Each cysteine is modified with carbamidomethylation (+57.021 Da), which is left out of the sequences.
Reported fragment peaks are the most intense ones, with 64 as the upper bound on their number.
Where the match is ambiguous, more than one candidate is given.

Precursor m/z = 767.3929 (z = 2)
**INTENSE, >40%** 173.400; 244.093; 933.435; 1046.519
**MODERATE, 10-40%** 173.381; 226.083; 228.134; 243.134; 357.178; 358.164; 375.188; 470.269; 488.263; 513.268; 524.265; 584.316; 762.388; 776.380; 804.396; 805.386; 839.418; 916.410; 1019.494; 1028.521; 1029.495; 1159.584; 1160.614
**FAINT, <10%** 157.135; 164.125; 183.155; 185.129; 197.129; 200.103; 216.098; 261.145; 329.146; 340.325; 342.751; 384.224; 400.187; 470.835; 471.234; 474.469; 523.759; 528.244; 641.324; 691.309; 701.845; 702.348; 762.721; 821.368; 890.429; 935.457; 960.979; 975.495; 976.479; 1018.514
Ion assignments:
- 261.145: y(2) +EL
- 375.188: y(3) +N
- 185.129: b(2) +IA
- 384.224: b(4) +AQ
- 513.268: b(5) +E
- 641.324: b(7) +AG
- 804.396: b(8) +Y
- 933.435: b(9) +E
- 1046.519: b(10) +L
- 243.134: y(2)-H2O
- 357.178: y(3)-H2O
- 358.164: y(3)-NH3
- 916.410: b(9)-NH3
- 1029.495: b(10)-NH3
- 157.135: a(2)
- 200.103: int(AQ)
- 216.098: int(NE-CO)
- 226.083: int(NE-H2O)
- 228.134: int(LN)
- 244.093: int(NE)
- 329.146: int(AQE)
Best candidate: IAAQEAGYELLNEL (99%)
Calculated monoisotopic mass: 1532.7722 Da
Cleavages seen: 9 of 13
Organism: Ferrimicrobium acidiphilum
Observed mass: 1532.771 Da
Termini: one end was not made by the enzyme

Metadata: Species of origin: Ferrimicrobium acidiphilum DSM 19497. The sample: run type: fraction series; strain: DSM 19497; material: cells; fraction: basic reverse phase fraction 07. Digestion: trypsin. Acquired on Orbitrap Fusion with HCD.